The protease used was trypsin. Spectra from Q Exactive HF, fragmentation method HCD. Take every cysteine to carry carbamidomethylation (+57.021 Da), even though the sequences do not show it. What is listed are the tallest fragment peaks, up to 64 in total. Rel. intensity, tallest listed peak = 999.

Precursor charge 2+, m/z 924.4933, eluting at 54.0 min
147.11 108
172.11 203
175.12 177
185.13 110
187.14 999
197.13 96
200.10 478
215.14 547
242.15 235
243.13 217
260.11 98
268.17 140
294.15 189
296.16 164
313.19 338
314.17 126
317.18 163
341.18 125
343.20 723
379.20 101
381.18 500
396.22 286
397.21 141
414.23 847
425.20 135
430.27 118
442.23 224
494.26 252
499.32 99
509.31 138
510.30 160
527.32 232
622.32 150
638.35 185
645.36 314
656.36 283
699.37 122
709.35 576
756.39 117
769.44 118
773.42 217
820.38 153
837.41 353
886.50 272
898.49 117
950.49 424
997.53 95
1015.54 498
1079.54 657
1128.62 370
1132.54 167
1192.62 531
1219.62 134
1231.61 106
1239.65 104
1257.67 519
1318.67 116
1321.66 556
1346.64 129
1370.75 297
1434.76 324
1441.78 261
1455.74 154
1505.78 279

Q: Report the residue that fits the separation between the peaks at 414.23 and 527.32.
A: The difference is 113.09, which corresponds to leucine or isoleucine (L/I), residue mass 113.08.

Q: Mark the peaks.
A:
187.14  a2
414.23  b4
343.20  b3
1079.54  y9
709.35  y6
1321.66  y11
215.14  b2
1192.62  y10
1257.67  y11-CH4SO
381.18  y3
1015.54  y9-CH4SO
200.10  internal QA
950.49  y8
1128.62  y10-CH4SO
837.41  y7
313.19  internal LQA
1434.76  y12
645.36  y6-CH4SO
1370.75  y12-CH4SO
396.22  b4-H2O
656.36  b6
1505.78  y13
886.50  y8-CH4SO
1441.78  y13-CH4SO
494.26  y4
242.15  internal LQ
527.32  b5
442.23  internal QALE
773.42  y7-CH4SO
243.13  internal LE
172.11  internal QA-CO
294.15  y2
638.35  b6-H2O
296.16  internal ALE-H2O
317.18  y3-CH4SO
510.30  b5-NH3
820.38  y7-NH3
622.32  y5
397.21  b4-NH3
509.31  b5-H2O
314.17  internal ALE
430.27  y4-CH4SO
769.44  b7
898.49  b8
185.13  internal AL
147.11  y1
499.32  a5
197.13  b2-H2O

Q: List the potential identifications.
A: TLQALEIELQSQLSM[Oxidation]K
Chance of being right: 99%

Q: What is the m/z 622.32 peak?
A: At m/z 622.32: y5, corresponding to the last 5 residues (QLSMK), charge 1+.